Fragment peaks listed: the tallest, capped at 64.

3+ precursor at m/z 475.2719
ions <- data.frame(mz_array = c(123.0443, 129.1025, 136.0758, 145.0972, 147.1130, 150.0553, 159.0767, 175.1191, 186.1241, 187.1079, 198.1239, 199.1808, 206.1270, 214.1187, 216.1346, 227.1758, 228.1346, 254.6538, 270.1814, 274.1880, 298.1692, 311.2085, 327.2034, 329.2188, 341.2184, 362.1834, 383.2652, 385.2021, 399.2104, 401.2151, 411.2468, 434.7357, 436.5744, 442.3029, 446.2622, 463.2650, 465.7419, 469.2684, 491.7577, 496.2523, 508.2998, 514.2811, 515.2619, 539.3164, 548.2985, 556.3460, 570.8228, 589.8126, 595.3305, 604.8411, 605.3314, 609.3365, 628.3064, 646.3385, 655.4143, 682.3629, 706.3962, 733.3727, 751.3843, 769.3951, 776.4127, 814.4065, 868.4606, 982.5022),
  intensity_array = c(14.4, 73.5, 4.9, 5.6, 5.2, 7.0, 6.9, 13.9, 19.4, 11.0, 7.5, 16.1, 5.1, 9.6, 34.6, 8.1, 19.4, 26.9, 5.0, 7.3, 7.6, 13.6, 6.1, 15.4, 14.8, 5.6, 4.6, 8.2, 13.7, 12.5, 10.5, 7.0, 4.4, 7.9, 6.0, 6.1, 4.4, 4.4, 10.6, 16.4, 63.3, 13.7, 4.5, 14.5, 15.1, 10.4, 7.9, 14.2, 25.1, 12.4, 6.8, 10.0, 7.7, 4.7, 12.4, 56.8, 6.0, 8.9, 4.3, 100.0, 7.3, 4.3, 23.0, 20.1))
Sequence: SKLLNVSSSPHVR
Est. probability: 0.99
Other candidates: none
Modified residues: none; Theoretical neutral mass: 1422.7943 Da; Precursor error: -0.3 ppm; Matched intensity: 69%; Bonds covered: 12 of 12; Protein match: Ion-translocating oxidoreductase complex subunit D (rnfD, A0A3E2VF79); Position in protein: 2-14; Taxon: Enterocloster citroniae; Measured neutral mass: 1422.794 Da; Residues whose order the peaks leave open: none
Identified fragments:
  175.1191 y1
  186.1241 int NV-CO
  187.1079 int VS
  198.1239 b2-H2O
  199.1808 int LL-CO
  206.1270 y3++
  214.1187 int NV
  216.1346 b2
  227.1758 int LL
  228.1346 int LN
  254.6538 y4++
  274.1880 y2
  298.1692 y5++
  311.2085 b3-H2O
  327.2034 int LNV
  329.2188 b3
  341.2184 int LLN
  385.2021 y7++
  411.2468 y3
  434.7357 y8++
  442.3029 b4
  446.2622 y12+++
  469.2684 parent-H2O+++
  491.7577 y9++
  508.2998 y4
  539.3164 b5-NH3
  548.2985 y10++
  556.3460 b5
  595.3305 y5
  604.8411 y11++
  655.4143 b6
  682.3629 y6
  751.3843 y7-H2O
  769.3951 y7
  868.4606 y8
  982.5022 y9

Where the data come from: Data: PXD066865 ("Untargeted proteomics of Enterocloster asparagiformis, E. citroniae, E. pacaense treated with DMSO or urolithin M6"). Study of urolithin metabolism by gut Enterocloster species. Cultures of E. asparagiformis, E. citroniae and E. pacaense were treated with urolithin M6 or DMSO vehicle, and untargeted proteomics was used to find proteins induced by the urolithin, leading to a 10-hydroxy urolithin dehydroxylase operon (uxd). Experimental condition: material: cell lysate; treatment: vehicle (DMSO); time: 4 h. For digestion, trypsin was used. MS/MS acquired on Orbitrap Fusion.